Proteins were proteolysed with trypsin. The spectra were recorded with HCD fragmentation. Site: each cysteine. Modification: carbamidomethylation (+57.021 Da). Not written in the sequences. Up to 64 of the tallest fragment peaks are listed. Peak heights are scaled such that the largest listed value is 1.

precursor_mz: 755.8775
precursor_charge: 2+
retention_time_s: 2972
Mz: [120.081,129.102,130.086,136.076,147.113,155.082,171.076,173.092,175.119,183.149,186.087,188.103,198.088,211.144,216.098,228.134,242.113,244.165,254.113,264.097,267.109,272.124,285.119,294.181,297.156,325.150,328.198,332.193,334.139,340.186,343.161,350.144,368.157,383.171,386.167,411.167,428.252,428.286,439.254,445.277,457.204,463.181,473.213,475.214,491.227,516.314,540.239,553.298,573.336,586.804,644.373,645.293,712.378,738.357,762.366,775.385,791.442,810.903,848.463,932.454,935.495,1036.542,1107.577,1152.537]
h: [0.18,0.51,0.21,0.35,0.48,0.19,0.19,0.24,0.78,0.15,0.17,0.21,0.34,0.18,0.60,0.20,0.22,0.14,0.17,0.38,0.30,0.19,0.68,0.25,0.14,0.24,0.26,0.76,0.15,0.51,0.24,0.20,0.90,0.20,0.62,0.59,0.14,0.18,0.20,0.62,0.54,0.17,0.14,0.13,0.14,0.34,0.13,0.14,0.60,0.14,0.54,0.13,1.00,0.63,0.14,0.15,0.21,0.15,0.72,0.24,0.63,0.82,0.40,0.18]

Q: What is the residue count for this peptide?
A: 16 amino acid residues.

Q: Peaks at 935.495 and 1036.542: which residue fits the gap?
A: The match is threonine (T): gap 101.047, residue mass 101.048.

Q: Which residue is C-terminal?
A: Lysine (K)

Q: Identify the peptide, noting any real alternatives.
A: {"(carb)-ATSTATSGFAGAIGQK": "very strong, 99%"}

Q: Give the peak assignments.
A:
1036.54,y11
332.19,y3
848.46,y9
285.12,b3-H2O
935.50,y10
386.17,b4-H2O
445.28,y4
573.34,y6
216.10,b2
457.20,b5-H2O
644.37,y7
129.10,y1-H2O
147.11,y1
1107.58,y12
516.31,y5
198.09,b2-H2O
173.09,int. TA
188.10,a2
791.44,y8
130.09,y1-NH3
155.08,int. TA-H2O
120.08,immonium F
186.09,int. GQ
428.25,y4-NH3
475.21,b5

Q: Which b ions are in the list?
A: b2 and b5.

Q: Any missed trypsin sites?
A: The peptide contains none.

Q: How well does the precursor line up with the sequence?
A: By calculation the m/z is 755.8784, which means an error of -1.2 ppm.